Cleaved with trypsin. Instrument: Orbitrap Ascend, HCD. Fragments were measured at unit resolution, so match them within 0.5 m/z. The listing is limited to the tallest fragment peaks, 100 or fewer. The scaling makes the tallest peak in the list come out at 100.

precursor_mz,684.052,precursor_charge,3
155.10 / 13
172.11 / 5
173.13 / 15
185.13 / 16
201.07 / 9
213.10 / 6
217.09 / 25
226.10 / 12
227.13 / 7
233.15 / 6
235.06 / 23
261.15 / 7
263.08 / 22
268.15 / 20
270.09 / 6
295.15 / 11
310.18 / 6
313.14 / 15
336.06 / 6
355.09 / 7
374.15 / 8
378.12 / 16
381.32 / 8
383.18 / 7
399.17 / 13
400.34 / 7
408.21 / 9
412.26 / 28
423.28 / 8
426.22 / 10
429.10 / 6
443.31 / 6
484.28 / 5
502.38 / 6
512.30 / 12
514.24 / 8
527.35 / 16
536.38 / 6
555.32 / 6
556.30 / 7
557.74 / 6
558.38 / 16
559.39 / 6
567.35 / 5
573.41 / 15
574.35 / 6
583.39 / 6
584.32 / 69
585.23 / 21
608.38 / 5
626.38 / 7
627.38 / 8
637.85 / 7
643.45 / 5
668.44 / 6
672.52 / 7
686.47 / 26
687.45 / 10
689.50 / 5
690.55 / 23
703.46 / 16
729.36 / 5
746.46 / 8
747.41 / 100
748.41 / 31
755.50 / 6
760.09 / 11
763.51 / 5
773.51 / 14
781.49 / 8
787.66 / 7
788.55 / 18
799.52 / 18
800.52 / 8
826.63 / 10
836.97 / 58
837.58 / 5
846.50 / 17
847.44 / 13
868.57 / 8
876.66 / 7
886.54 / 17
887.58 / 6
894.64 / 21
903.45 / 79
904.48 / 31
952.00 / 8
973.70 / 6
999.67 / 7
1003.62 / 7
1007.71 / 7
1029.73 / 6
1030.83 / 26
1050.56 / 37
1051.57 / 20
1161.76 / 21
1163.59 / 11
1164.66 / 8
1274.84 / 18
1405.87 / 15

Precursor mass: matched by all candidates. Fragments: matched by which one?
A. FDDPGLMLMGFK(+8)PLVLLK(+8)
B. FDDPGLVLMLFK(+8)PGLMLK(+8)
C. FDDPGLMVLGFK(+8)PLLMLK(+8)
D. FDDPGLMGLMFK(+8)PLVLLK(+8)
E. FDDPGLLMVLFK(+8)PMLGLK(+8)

Answer A: FDDPGLMLMGFK(+8)PLVLLK(+8).

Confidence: 0.99
Peak annotations:
y(15)^2 836.97
y(9) 1030.83
y(6) 690.55
a(2) 235.06
b(2) 263.08
y(10) 1161.76
y(16)^2 894.64
y(2) 268.15
y(14)^2 788.55
y(11) 1274.84
y(12)^2 703.46
b(3) 378.12
y(15)^3 558.38
y(12) 1405.87
y(1) 155.10
y(13)^2 760.09
y(7) 826.63
b(6)-H2O 627.38
y(3) 381.32
b(5)-H2O 514.24
y(17)^2 952.00
y(11)^2 637.85
y(8) 973.70
b(13)^2 729.36